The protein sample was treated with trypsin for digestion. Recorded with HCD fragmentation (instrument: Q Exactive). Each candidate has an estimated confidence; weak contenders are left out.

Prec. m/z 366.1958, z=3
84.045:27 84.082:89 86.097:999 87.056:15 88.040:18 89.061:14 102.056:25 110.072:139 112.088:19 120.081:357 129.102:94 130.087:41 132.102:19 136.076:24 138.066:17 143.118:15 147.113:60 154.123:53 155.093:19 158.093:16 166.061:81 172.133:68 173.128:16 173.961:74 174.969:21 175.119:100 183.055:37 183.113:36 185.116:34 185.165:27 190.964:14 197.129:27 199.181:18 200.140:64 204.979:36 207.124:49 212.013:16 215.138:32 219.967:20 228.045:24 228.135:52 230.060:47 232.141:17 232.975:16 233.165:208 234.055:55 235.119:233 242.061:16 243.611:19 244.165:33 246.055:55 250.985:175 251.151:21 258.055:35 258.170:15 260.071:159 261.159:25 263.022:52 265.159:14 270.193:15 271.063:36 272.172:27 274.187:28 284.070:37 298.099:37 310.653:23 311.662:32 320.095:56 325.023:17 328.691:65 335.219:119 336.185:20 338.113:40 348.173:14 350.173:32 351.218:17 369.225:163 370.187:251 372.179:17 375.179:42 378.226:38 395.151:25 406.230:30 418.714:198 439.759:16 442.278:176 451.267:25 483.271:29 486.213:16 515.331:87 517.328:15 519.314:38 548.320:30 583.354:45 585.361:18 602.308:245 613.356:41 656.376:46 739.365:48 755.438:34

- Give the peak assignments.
  - y1, 175.119
- y2, 232.141
- y4, 442.278
- y5, 602.308
- y6, 739.365
- y6^2+, 370.187
- y7^2+, 418.714
- b2, 261.159
- y1-NH3, 158.093
- a2, 233.165
- internal-PH-CO, 207.124
- internal-PH, 235.119
- internal-HC[Carbamidomethyl], 298.099
- internal-PHC[Carbamidomethyl], 395.151
- imm(L/I), 86.097
- imm(H), 110.072
- imm(R-NH3), 112.088
- imm(F), 120.081

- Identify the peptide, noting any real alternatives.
  LFPHC[Carbamidomethyl]PLGR [99%]

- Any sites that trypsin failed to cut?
  No site was missed.